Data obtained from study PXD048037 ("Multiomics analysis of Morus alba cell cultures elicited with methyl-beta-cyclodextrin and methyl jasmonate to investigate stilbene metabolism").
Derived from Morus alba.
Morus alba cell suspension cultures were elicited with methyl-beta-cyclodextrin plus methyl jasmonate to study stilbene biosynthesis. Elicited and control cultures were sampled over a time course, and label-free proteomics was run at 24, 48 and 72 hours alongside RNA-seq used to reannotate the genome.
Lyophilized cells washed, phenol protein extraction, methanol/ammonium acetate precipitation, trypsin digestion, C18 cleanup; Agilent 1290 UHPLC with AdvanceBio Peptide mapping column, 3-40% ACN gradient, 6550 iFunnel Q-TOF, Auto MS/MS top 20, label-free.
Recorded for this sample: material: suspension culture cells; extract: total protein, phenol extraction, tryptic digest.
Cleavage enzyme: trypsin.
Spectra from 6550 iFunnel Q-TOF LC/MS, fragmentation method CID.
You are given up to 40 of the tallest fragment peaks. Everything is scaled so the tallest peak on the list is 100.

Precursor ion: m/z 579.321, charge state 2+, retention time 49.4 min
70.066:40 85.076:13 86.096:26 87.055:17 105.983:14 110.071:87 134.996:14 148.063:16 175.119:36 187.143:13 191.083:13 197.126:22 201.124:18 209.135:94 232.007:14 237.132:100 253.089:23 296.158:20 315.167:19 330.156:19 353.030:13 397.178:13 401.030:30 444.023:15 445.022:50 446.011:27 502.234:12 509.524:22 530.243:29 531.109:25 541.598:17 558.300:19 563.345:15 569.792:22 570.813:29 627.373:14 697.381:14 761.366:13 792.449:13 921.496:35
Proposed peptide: HVEVEYLLR, 90%
Modified residues: none; Elemental formula: C53H84N14O15; Theoretical neutral mass: 1156.6241 Da; Bond coverage: 3 of 8; From protein: Chorismate mutase (L484_013210, W9RED2); Protein positions: 248-256
Identified fragments: 86.096: imm(L/I), 110.071: imm(H), 175.119: y1, 237.132: b2, 570.813: parent-NH3^2, 792.449: y6, 921.496: y7